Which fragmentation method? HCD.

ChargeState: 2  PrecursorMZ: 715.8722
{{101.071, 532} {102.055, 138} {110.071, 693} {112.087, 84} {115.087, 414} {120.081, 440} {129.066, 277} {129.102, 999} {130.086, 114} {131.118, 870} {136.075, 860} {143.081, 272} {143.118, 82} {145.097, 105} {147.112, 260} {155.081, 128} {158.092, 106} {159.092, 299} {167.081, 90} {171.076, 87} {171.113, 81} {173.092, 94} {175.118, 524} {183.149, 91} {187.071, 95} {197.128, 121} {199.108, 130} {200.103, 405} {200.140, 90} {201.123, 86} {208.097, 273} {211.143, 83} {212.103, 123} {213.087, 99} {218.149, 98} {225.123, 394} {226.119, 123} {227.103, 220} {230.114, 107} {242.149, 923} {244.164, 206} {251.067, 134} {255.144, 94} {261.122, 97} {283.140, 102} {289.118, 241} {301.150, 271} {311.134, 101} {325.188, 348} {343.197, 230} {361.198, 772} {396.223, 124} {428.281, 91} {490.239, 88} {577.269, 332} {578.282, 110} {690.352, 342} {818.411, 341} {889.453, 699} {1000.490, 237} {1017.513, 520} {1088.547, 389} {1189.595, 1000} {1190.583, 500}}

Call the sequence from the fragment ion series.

A neutral mass of 1429.730 Da follows from the precursor at m/z 715.8722 with charge 2+.

y series, read from the C-terminus, beginning at water plus a proton (19.018):
y1 175.118: +156.100 = R
y2 361.198: +186.080 = W
y3 490.239: +129.041 = E
y4 577.269: +87.030 = S
y5 690.352: +113.083 = L/I
y6 818.411: +128.059 = Q
y7 889.453: +71.042 = A
y8 1017.513: +128.060 = Q
y9 1088.547: +71.034 = A
y10 1189.595: +101.048 = T
MH+ - last y ion: 241.14 = tentatively L/I + Q, order unknown

b series, read from the N-terminus, beginning at a proton (1.007):
b2 242.149: +241.142 = tentatively L/I + Q, order unknown
b3 343.197: +101.048 = T

Putting the steps together: (241.142 Da)TAQAQLSEWR. This is not a full sequence. L is written for L/I.

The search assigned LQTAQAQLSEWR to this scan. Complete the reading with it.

241.142 = LQ (calculated 241.143)
Peptide mass: 1429.731 Da (calculated).

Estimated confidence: 0.99
Peak assignments: 101.071 is Q immonium | 102.055 is E immonium | 112.087 is R-NH3 immonium | 145.097 is internal TA-CO | 155.081 is internal TA-H2O | 158.092 is y1-NH3+ | 159.092 is W immonium | 173.092 is internal TA | 175.118 is y1+ | 200.103 is internal AQ | 201.123 is internal LS | 212.103 is internal QT-H2O | 225.123 is b2-NH3+ | 230.114 is internal QT | 242.149 is b2+ | 283.140 is internal QTA-H2O | 301.150 is internal QTA | 325.188 is b3-H2O+ | 343.197 is b3+ | 361.198 is y2+ | 396.223 is b4-H2O+ | 490.239 is y3+ | 577.269 is y4+ | 690.352 is y5+ | 818.411 is y6+ | 889.453 is y7+ | 1000.490 is y8-NH3+ | 1017.513 is y8+ | 1088.547 is y9+ | 1189.595 is y10+